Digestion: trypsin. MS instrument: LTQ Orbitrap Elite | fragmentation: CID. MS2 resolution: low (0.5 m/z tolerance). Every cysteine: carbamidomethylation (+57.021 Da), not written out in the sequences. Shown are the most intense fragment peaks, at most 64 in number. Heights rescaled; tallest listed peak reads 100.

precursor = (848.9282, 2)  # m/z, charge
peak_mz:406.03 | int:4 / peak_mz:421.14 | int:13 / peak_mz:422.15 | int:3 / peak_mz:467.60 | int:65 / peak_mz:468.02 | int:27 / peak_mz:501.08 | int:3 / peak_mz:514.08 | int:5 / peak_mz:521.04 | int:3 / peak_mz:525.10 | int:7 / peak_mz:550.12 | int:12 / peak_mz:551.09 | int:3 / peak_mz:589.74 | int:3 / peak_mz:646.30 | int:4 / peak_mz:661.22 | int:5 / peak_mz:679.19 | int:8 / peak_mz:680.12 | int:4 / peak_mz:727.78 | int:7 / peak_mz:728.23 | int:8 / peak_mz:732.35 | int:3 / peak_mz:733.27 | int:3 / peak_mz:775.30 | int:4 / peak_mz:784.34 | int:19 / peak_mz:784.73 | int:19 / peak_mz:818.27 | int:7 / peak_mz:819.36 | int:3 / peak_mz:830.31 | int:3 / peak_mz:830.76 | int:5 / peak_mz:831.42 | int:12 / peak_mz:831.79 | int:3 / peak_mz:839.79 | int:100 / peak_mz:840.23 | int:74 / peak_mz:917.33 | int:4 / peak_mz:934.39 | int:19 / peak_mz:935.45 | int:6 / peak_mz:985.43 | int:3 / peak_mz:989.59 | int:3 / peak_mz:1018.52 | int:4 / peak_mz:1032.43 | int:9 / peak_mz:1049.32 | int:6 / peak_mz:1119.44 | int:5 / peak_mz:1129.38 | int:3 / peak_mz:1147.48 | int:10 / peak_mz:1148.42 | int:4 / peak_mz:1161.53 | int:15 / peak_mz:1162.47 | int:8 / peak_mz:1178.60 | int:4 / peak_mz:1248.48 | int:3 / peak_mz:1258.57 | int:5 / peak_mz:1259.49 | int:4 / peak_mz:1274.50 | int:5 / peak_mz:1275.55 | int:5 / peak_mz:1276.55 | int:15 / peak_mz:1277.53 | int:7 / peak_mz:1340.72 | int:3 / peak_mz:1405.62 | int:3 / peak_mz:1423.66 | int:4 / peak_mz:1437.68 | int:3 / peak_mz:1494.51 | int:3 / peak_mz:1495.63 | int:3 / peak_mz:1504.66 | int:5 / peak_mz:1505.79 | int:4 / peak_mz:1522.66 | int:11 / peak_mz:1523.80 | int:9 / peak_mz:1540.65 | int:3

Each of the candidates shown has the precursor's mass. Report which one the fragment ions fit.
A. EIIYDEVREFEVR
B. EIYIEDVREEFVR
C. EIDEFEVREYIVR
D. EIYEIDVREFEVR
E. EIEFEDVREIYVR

Option B: EIYIEDVREEFVR.

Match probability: 99%
Explained peaks: y3 (421.14) | y4 (550.12) | y5 (679.19) | y7 (934.39) | y7^2+ (467.60) | y9 (1178.60) | y9^2+ (589.74) | y10^2+ (646.30) | y11^2+ (728.23) | y12^2+ (784.73) | b3 (406.03) | b8 (1018.52) | b9 (1147.48) | b10 (1276.55) | b11 (1423.66) | b12 (1522.66) | y5-H2O (661.22) | y6-NH3 (818.27) | y7-NH3 (917.33) | y8-NH3 (1032.43) | y9-NH3 (1161.53) | y10-NH3 (1274.50) | y11-NH3 (1437.68) | b4-H2O (501.08) | b9-H2O (1129.38) | b10-H2O (1258.57) | b11-H2O (1405.62) | b12-H2O (1504.66) | a9 (1119.44) | a10 (1248.48) | parent-H2O^2+ (839.79) | y3 iso1 (422.15) | y4 iso1 (551.09) | y5 iso1 (680.12) | y6-NH3 iso1 (819.36) | y7 iso1 (935.45) | b9 iso1 (1148.42) | y9-NH3 iso1 (1162.47) | b10 iso1 (1277.53) | b12-H2O iso1 (1505.79) | b12 iso1 (1523.80)